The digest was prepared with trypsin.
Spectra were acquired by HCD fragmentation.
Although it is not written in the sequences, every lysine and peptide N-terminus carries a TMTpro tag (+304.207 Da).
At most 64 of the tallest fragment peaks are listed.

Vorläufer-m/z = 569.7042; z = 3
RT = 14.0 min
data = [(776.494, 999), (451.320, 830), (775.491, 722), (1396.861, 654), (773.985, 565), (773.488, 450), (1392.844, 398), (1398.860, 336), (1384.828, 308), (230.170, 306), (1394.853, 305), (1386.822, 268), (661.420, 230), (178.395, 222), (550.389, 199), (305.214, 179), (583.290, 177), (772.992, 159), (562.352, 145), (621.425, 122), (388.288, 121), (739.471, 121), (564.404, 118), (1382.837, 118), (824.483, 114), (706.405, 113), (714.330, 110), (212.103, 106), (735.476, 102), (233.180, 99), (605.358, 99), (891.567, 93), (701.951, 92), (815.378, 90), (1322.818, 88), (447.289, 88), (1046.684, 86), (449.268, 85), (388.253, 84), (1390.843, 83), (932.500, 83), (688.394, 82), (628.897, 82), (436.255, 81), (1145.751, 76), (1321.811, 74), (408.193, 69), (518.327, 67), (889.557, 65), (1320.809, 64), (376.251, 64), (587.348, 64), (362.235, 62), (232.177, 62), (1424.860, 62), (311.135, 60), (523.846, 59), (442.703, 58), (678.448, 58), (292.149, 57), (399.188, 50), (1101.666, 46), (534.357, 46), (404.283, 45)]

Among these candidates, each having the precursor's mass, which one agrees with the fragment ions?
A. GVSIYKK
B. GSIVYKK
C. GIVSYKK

B, peptide GSIVYKK. b and y ions matched in the spectrum: 7 for A, 10 for B and 7 for C.

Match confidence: almost certain
Annotation: 451.320 is y1 | 661.420 is b4 | 305.214 is whole tag | 562.352 is b3 | 824.483 is b5 | 1046.684 is y3 | 449.268 is b2 | 628.897 is b6^2+ | 1145.751 is y4 | 362.235 is b1 | 523.846 is y3^2+ | 534.357 is a3